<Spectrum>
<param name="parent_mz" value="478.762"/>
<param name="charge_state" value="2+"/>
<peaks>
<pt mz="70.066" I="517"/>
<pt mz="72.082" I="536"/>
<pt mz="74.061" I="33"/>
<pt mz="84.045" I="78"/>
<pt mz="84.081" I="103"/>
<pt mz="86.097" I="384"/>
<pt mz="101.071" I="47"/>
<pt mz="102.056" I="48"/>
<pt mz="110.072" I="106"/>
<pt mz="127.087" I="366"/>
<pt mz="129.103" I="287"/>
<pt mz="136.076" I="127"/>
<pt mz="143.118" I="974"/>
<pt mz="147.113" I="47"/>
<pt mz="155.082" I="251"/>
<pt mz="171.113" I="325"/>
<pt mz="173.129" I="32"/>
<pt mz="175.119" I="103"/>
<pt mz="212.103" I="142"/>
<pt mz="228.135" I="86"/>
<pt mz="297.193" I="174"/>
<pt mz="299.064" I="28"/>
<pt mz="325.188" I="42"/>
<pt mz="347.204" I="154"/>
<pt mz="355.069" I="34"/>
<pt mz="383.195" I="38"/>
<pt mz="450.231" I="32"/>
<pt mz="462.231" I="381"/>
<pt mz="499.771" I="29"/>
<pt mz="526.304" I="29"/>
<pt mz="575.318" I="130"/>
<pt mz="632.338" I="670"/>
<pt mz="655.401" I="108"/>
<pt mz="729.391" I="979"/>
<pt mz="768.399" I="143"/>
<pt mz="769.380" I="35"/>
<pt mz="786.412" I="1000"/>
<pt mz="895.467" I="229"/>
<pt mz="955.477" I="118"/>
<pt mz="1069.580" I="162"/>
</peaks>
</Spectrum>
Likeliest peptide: AVGPGLN[Deamidated]TAR
Est. probability: 0.99
Theoretical neutral mass: 955.5087 Da; Backbone bonds with an ion: 7 of 9; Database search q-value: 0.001; Residues whose order the peaks leave open: A1-V2, T8-A9
Matched peaks:
  175.12 y1 +R
  347.20 y3 +TA
  462.23 y4 +N[Deamidated]
  575.32 y5 +L
  632.34 y6 +G
  729.39 y7 +P
  786.41 y8 +G
  171.11 b2 +AV
  228.14 b3 +G
  325.19 b4 +P
  768.40 y8-H2O
  769.38 y8-NH3
  143.12 a2
  297.19 a4
  127.09 int(GP-CO)
  155.08 int(GP)
  212.10 int(GPG)
  383.20 int(PGLN[Deamidated])
  70.07 imm. P
  72.08 imm. V
  74.06 imm. T
  86.10 imm. L/I

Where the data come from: Sampled organism(s): Arabidopsis thaliana. Conditions of this sample: material: seedlings; time: 14 days; extract: anti-GFP co-immunoprecipitate. The peptides come from proteins digested with trypsin. What were the spectra measured on? Q Exactive. The peak lists were processed by MaxQuant, which moves fragments of known charge to their 1+ m/z.